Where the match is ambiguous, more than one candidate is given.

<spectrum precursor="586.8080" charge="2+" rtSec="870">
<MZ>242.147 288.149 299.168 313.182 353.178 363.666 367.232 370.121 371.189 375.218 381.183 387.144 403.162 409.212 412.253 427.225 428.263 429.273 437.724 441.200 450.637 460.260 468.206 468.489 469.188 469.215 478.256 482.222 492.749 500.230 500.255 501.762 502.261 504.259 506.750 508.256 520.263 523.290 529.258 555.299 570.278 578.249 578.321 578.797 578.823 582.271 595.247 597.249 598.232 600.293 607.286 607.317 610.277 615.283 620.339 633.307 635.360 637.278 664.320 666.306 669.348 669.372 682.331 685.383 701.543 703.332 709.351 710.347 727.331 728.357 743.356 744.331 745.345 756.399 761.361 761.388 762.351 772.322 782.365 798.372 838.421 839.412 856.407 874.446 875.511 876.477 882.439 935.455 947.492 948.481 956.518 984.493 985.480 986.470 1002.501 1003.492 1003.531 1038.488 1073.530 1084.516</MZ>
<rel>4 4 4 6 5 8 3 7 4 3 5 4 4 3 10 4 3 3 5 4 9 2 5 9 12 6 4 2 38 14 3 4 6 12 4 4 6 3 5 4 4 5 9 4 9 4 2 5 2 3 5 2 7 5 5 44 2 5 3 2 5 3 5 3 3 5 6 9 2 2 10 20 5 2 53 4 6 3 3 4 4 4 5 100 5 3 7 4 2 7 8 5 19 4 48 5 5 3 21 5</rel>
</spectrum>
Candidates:
1. VAQLQEEVEK | 99%
Modifications: none
Theoretical neutral mass: 1171.6085 Da
Mass error: -6.0 ppm
Matched intensity: 57%
Cleavages seen: 7 of 9
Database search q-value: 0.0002
Protein match: Pericentrin (PCNT, O95613)
Species: Homo sapiens
Precursor neutral mass: 1171.601 Da
Order taken from the database: V8-K10
Peak annotations:
int QL	242.147
b3	299.168
int AQL	313.182
int LQE-H2O	353.178
int LQE	371.189
y3	375.218
y6^2+	381.183
b4	412.253
y7^2+	437.724
y8-H2O^2+	492.749
int LQEE	500.230
y8^2+	501.762
y4	504.259
b5-NH3	523.290
y5-H2O	615.283
y5	633.307
b6	669.348
y6-H2O	743.356
y6-NH3	744.331
y6	761.361
y7	874.446
y8-H2O	984.493
y8-NH3	985.480
y8	1002.501
y9	1073.530

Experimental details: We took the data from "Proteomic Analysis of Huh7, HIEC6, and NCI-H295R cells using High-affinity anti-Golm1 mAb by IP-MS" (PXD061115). Sample: Homo sapiens. Experimental condition: strain: HIEC-6; treatment: control IgG pull-down; extract: immunoprecipitation. Enzymatic digestion was performed using trypsin. The spectra were recorded on Bruker Daltonics timsTOF series.